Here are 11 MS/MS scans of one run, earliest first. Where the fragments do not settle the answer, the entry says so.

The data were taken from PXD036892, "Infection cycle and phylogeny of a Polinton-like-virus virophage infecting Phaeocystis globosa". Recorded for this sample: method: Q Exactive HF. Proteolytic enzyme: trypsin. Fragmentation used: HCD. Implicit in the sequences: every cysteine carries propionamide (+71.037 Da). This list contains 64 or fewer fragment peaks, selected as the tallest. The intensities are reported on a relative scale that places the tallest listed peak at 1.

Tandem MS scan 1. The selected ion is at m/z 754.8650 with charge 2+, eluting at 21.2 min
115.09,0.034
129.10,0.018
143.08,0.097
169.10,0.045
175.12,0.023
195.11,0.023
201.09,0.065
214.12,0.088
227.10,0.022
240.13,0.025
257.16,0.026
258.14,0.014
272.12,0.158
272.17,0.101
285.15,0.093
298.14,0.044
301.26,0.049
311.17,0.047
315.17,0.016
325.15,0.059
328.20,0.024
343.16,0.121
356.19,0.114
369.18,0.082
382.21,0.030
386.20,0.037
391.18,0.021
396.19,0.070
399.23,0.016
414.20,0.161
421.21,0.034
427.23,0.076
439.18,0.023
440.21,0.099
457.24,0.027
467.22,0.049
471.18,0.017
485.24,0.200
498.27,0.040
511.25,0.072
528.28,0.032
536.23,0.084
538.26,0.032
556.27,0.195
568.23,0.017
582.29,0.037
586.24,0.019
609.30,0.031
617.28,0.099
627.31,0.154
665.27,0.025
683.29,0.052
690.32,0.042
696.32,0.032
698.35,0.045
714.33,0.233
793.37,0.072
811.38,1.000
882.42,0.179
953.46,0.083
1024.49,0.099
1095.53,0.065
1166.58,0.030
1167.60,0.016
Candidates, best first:
1. EAAAAAAAAPPPEDEK (99%)
Specificity: one end was not made by the enzyme
Matched peaks: 115.09 AA-CO internal, 129.10 y_1-H2O, 143.08 AA internal, 169.10 AP internal, 195.11 PP internal, 201.09 b_2, 214.12 AAA internal, 227.10 PE internal, 240.13 AAP internal, 258.14 y_2-H2O, 272.12 b_3, 285.15 AAAA internal, 311.17 AAAP internal, 315.17 a_4, 325.15 b_4-H2O, 343.16 b_4, 386.20 a_5, 391.18 y_3, 396.19 b_5-H2O, 414.20 b_5, 421.21 PPPE internal, 439.18 PPED internal, 467.22 b_6-H2O, 485.24 b_6, 528.28 a_7, 536.23 PPPED internal, 538.26 b_7-H2O, 556.27 b_7, 609.30 b_8-H2O, 617.28 y_5, 627.31 b_8, 665.27 PPPEDE internal, 696.32 y_6-H2O, 698.35 b_9, 714.33 y_6, 793.37 y_7-H2O, 811.38 y_7, 882.42 y_8, 953.46 y_9, 1024.49 y_10, 1095.53 y_11, 1166.58 y_12

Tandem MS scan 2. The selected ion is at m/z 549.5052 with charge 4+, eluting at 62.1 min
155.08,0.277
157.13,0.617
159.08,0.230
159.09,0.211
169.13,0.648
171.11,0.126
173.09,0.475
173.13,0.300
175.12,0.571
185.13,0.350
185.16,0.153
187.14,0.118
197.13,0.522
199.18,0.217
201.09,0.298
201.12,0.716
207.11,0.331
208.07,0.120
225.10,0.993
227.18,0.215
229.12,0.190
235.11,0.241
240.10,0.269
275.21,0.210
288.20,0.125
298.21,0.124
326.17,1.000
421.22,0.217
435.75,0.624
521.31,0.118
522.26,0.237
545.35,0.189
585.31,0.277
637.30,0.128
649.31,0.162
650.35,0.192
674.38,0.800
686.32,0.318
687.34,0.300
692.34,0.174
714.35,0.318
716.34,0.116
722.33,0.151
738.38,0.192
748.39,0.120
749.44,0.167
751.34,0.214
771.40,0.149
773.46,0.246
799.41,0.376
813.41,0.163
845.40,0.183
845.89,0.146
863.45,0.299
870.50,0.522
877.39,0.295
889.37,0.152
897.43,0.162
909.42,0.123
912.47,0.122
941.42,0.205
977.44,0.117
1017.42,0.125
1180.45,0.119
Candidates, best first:
1. LAEQAERYEEM(diox)VEYM(ox)KK (35%)
Matched peaks: 157.13 a_2, 185.13 b_2, 275.21 y_2, 521.31 y_4-CH4SO, 585.31 y_4, 650.35 y_5-CH4SO, 714.35 y_5, 813.41 y_6, 877.39 y_13++, 909.42 y_14-CH4SO++, 941.42 y_14++

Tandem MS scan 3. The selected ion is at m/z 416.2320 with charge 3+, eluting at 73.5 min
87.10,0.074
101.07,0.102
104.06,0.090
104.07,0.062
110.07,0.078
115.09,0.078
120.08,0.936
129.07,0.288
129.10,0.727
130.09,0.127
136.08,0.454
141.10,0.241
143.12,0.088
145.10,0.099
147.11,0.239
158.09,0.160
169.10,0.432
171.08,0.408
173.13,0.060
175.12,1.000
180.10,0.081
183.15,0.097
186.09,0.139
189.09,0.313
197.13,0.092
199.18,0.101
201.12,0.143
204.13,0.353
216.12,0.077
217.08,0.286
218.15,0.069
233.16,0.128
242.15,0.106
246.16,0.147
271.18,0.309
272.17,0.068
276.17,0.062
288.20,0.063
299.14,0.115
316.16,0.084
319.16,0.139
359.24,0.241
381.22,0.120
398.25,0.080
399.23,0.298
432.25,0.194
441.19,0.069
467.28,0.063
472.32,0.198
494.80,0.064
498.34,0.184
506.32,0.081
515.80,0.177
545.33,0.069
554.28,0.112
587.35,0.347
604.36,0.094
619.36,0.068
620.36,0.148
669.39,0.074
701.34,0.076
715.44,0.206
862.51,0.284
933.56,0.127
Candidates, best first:
1. VM(ox)HGIFILDGK at M+1 (80%)
2. VMH(ox)GIFILDGK at M+1 (10%)
Matched peaks, taking the likeliest candidate: 110.07 imm. H, 120.08 imm. F, 129.10 y_1-H2O, 130.09 y_1-NH3, 147.11 y_1, 204.13 y_2, 319.16 y_3, 432.25 y_4, 441.19 b_4, 545.33 y_5, 554.28 b_5, 701.34 b_6, 862.51 y_8

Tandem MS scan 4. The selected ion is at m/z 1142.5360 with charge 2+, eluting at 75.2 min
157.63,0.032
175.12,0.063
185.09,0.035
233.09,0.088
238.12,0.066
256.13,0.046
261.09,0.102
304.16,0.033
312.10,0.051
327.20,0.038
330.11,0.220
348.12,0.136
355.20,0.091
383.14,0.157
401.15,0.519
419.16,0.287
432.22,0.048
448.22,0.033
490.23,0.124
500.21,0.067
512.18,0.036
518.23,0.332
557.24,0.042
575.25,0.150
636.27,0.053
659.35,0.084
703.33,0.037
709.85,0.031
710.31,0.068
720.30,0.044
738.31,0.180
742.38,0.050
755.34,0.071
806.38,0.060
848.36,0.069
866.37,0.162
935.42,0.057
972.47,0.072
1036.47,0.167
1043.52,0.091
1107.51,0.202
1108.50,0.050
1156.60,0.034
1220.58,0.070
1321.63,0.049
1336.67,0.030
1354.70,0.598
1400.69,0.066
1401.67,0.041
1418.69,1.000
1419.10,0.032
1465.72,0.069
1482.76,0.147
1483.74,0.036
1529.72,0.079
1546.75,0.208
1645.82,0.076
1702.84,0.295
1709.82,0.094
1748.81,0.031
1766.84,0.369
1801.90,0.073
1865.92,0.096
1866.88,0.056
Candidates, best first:
1. M(diox)PSAVGYQPTLATEM(ox)GGLQER (90%)
Matched peaks: 175.12 y_1, 185.09 PS internal, 233.09 a_2, 238.12 PSA-H2O internal, 256.13 PSA internal, 261.09 b_2, 304.16 y_2, 330.11 b_3-H2O, 348.12 b_3, 355.20 PSAV internal, 401.15 b_4-H2O, 419.16 b_4, 432.22 y_3, 448.22 VGYQ internal, 490.23 a_5, 500.21 b_5-H2O, 518.23 b_5, 557.24 b_6-H2O, 575.25 b_6, 659.35 y_6, 709.85 y_13++, 720.30 b_7-H2O, 738.31 b_7, 742.38 y_7-CH4SO, 806.38 y_7, 848.36 b_8-H2O, 866.37 b_8, 935.42 y_8, 972.47 y_9-CH4SO, 1036.47 y_9, 1043.52 y_10-CH4SO, 1107.51 y_10, 1321.63 y_12, 1354.70 y_13-CH4SO, 1400.69 y_13-H2O, 1401.67 y_13-NH3, 1418.69 y_13, 1482.76 y_14-CH4SO, 1529.72 y_14-NH3, 1546.75 y_14, 1645.82 y_15-CH4SO, 1702.84 y_16-CH4SO, 1709.82 y_15, 1748.81 y_16-H2O, 1766.84 y_16, 1801.90 y_17-CH4SO, 1865.92 y_17

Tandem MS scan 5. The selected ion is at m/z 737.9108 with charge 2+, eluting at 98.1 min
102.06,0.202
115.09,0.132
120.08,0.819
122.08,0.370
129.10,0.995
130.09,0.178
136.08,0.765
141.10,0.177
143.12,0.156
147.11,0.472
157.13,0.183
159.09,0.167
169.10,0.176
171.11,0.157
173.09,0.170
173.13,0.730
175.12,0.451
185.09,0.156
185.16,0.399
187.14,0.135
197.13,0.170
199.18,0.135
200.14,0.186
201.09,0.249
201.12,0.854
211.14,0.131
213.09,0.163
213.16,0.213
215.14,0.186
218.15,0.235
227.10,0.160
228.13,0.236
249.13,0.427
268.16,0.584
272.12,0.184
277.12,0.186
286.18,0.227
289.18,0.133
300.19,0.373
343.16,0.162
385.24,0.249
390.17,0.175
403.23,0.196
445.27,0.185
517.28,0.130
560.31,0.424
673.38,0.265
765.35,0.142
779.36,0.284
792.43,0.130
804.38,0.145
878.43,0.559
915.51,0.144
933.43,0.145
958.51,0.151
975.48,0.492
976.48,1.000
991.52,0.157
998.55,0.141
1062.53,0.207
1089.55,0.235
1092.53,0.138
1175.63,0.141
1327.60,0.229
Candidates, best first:
1. TVVIM(ox)ELIN(deam)NIAK (95%)
Matched peaks: 102.06 imm. E, 129.10 y_1-H2O, 130.09 y_1-NH3, 147.11 y_1, 173.13 a_2, 200.14 y_2-H2O, 201.12 b_2, 218.15 y_2, 300.19 b_3, 343.16 IN(deam)N internal, 445.27 y_4, 560.31 b_5, 673.38 y_6, 915.51 b_8, 998.55 y_9-CH4SO, 1062.53 y_9, 1175.63 y_10

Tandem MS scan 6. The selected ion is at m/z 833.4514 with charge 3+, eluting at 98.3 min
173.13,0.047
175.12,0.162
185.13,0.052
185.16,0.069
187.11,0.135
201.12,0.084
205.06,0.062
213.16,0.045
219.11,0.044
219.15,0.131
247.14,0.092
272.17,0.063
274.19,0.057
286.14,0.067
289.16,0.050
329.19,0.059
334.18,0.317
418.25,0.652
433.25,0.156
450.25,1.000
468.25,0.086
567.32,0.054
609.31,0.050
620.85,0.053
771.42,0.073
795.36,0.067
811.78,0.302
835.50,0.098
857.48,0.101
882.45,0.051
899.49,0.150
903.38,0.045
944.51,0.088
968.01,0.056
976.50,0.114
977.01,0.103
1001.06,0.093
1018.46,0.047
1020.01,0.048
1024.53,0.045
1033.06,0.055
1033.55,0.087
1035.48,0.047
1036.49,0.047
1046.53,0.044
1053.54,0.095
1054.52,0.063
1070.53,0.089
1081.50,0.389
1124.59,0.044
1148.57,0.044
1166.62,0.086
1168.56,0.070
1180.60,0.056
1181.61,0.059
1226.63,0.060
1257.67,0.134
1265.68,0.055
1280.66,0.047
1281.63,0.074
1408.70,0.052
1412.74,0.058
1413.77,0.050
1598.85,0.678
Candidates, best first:
1. SVFVIGATNRPDILDPAVM(ox)RPGR at M+1 (80%)
2. SVFVIGATNRPDILDP(ox)AVMRPGR at M+1 (5%)
Matched peaks, taking the likeliest candidate: 175.12 y_1, 185.16 VI-CO internal, 187.11 b_2, 213.16 VI internal, 219.15 VF-CO internal, 247.14 VF internal, 329.19 y_3, 334.18 b_3, 418.25 y_8-CH4SO++, 433.25 b_4, 450.25 y_8++, 620.85 y_11++, 882.45 y_8-NH3, 899.49 y_8, 968.01 y_18-NH3++, 1024.53 y_19-NH3++, 1033.06 y_19++, 1033.55 y_19++ isotope, 1124.59 b_21-H2O++, 1257.67 b_12, 1598.85 b_15

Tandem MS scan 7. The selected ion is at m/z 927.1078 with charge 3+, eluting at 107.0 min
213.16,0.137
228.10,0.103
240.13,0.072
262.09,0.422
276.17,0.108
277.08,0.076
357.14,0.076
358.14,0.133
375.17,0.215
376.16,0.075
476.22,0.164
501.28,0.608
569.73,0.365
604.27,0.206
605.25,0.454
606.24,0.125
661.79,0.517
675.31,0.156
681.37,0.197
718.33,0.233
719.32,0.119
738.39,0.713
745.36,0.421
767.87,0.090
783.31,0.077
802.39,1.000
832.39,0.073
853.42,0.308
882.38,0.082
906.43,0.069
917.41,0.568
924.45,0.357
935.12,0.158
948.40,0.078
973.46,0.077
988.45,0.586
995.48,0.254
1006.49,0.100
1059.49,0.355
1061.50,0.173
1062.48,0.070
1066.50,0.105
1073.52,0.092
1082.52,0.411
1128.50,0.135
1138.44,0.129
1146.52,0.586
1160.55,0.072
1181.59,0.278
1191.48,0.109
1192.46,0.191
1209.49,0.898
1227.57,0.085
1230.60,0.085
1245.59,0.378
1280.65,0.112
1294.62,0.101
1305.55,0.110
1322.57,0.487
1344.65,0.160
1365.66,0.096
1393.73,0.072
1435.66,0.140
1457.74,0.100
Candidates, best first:
1. NM(ox)ITGAAQM(diox)DGGILVVSATDGPMPQTR (35%)
Matched peaks: 262.09 b_2, 276.17 y_2, 358.14 b_3-NH3, 375.17 b_3, 476.22 b_4, 501.28 y_4, 604.27 b_6, 675.31 b_7, 802.39 y_24+++, 948.40 b_9-H2O, 1138.44 b_11, 1160.55 y_11

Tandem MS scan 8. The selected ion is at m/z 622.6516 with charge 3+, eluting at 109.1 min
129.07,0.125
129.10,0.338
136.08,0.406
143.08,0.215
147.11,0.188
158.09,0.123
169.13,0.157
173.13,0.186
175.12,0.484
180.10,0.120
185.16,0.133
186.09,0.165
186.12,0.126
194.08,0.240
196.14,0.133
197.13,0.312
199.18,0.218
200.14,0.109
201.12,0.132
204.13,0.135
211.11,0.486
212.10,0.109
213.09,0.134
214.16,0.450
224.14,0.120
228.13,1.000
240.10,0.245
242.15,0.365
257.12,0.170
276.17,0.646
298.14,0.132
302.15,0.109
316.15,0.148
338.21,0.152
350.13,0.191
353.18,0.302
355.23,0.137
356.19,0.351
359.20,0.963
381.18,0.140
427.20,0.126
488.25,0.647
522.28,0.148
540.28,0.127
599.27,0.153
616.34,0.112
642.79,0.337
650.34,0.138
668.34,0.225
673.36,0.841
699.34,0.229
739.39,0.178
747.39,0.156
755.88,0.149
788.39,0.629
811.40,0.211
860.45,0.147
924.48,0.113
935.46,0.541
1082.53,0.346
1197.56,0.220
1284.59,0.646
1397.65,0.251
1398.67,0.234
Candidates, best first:
1. VQQLLSDFFN(deam)GKEPSR (99%)
Matched peaks: 158.09 y_1-NH3, 173.13 LS-CO internal, 175.12 y_1, 186.12 GK internal, 200.14 a_2, 201.12 LS internal, 211.11 b_2-NH3, 214.16 QL-CO internal, 228.13 b_2, 242.15 QL internal, 257.12 QQ internal, 298.14 LSD-H2O internal, 316.15 LSD internal, 350.13 SDF internal, 355.23 QLL internal, 356.19 b_3, 359.20 y_3, 488.25 y_4, 599.27 y_10++, 616.34 y_5, 642.79 y_11++, 673.36 y_6, 699.34 y_12++, 755.88 y_13++, 788.39 y_7, 811.40 y_14-NH3++, 935.46 y_8, 1082.53 y_9, 1284.59 y_11

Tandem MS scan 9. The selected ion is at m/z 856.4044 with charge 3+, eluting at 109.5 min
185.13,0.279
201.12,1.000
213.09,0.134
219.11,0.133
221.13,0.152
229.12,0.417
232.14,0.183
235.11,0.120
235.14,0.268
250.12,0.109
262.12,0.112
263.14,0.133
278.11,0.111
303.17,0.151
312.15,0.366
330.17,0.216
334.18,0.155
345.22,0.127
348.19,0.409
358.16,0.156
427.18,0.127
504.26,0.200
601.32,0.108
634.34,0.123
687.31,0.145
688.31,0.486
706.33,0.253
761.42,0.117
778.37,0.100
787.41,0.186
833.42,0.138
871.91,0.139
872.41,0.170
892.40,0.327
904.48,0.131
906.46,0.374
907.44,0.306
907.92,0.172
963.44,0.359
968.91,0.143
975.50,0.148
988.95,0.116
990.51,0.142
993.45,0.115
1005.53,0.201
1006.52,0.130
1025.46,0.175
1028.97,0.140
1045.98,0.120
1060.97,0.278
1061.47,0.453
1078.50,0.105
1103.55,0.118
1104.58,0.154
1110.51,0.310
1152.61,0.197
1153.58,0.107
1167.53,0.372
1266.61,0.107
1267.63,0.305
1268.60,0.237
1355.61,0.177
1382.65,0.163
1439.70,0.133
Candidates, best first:
1. LAYVALDFDQEM(ox)QTAAQSSALEK + a sodium ion in place of a proton (+21.982 Da) (site open) (40%)
Matched peaks: 185.13 b_2, 348.19 b_3, 634.34 y_6, 833.42 y_8, 904.48 y_9, 968.91 y_17++, 1005.53 y_10, 1025.46 y_18++, 1028.97 y_19-CH4SO++, 1060.97 y_19++, 1061.47 y_19++ isotope, 1078.50 y_20-CH4SO++, 1110.51 y_20++

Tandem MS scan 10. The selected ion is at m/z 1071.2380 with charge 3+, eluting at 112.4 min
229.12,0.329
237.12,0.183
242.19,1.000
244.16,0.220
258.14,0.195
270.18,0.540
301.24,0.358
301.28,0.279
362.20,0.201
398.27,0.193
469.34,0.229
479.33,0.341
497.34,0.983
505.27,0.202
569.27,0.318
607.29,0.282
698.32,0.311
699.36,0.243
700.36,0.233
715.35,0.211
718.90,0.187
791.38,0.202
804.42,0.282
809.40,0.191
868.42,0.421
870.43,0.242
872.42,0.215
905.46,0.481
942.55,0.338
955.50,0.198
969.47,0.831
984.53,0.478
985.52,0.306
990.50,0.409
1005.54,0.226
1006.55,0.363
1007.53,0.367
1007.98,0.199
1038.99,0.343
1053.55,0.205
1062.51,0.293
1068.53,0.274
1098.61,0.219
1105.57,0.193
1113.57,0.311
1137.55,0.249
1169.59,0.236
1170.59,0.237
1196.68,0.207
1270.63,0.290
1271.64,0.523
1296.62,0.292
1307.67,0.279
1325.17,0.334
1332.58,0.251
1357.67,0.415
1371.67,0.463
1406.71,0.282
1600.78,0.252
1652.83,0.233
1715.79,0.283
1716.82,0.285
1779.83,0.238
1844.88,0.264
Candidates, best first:
1. GVIKVGDTVDIVGLKDTQTTTVTGIEM(ox)FQK at M+2 (75%)
2. GVIKVGDTVDIVGLKDTQ(deam)TTTVTGIEM(ox)FQK at M+1 (25%)
Matched peaks, taking the likeliest candidate: 229.12 DI internal, 242.19 a_3, 258.14 y_2-NH3, 270.18 b_3, 398.27 b_4, 469.34 a_5, 479.33 b_5-H2O, 497.34 b_5, 505.27 y_4-CH4SO, 569.27 y_4, 698.32 y_5, 804.42 y_7-CH4SO, 868.42 y_7, 905.46 y_8-CH4SO, 969.47 y_8, 984.53 b_10, 1068.53 y_9, 1113.57 y_20++, 1169.59 y_10, 1170.59 y_10 isotope, 1196.68 b_12, 1270.63 y_11, 1271.64 y_11 isotope, 1307.67 y_12-CH4SO, 1371.67 y_12, 1406.71 y_26++, 1600.78 y_14, 1715.79 y_15

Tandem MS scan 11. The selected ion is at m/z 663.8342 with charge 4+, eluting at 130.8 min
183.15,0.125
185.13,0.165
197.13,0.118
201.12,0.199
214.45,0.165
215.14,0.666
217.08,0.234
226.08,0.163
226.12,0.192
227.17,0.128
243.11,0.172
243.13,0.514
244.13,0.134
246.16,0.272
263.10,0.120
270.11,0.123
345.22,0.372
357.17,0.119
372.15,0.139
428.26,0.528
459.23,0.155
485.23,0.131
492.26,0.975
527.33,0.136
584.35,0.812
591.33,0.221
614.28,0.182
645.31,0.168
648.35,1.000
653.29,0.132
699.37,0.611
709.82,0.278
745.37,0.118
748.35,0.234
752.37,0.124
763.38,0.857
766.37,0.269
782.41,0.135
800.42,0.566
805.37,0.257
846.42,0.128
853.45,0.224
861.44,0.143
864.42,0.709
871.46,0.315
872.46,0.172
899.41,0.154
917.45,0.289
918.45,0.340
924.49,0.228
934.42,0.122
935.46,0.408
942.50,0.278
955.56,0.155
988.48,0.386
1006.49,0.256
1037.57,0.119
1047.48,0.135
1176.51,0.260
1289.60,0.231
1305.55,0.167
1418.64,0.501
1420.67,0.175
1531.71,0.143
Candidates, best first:
1. IENQEGLDKFDEILAATDGVM(ox)VAR at M+2 (99%)
Matched peaks: 185.13 LA internal, 215.14 a_2, 217.08 TD internal, 227.17 IL internal, 243.11 NQ internal, 243.13 b_2, 246.16 y_2, 263.10 FD internal, 345.22 y_3, 357.17 b_3, 372.15 ENQ internal, 428.26 y_4-CH4SO, 459.23 y_9-H2O++, 485.23 b_4, 492.26 y_4, 527.33 y_5-CH4SO, 584.35 y_6-CH4SO, 591.33 y_5, 614.28 b_5, 648.35 y_6, 653.29 b_6-H2O, 699.37 y_7-CH4SO, 709.82 b_12++, 745.37 y_7-H2O, 763.38 y_7, 766.37 b_13++, 800.42 y_8-CH4SO, 846.42 y_23+++, 864.42 y_8, 871.46 y_9-CH4SO, 899.41 b_8, 917.45 y_9-H2O, 918.45 y_9-H2O isotope, 935.46 y_9, 942.50 y_10-CH4SO, 988.48 y_10-H2O, 1006.49 y_10, 1289.60 b_11, 1418.64 b_12, 1531.71 b_13